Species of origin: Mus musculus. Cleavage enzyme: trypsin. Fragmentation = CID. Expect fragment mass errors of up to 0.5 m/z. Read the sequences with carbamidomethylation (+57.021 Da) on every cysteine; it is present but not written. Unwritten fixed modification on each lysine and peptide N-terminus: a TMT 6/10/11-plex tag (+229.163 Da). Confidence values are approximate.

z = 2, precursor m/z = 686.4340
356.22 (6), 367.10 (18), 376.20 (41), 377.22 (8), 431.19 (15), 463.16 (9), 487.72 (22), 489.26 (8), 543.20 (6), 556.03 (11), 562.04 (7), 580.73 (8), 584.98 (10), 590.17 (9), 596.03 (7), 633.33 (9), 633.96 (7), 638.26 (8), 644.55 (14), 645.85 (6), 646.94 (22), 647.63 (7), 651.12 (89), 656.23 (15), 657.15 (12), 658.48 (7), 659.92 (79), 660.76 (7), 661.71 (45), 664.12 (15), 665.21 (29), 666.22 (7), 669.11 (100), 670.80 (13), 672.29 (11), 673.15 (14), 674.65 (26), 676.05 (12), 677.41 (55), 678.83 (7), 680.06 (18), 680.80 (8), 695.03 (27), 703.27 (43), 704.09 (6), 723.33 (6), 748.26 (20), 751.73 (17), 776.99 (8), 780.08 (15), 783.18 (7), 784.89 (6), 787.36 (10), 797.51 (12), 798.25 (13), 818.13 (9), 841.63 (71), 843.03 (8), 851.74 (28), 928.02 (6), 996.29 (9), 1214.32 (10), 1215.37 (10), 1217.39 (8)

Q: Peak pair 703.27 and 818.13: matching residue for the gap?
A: Gap 114.86: aspartate (D), residue mass 115.03.

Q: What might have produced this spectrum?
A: GGPIDLTLK
Est. probability: 98%

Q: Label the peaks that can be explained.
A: 376.20 = y_1, 489.26 = y_2, 590.17 = y_3, 703.27 = y_4, 818.13 = y_5, 543.20 = y_8^2+, 669.11 = b_5, 996.29 = b_8, 651.12 = b_5-H2O, 677.41 = parent-H2O^2+, 377.22 = y_1 iso1, 704.09 = y_4 iso1

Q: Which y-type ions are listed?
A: y1, y2, y3, y4, y5 and y8.

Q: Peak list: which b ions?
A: b5 and b8.

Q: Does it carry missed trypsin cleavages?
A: Missed sites: 0.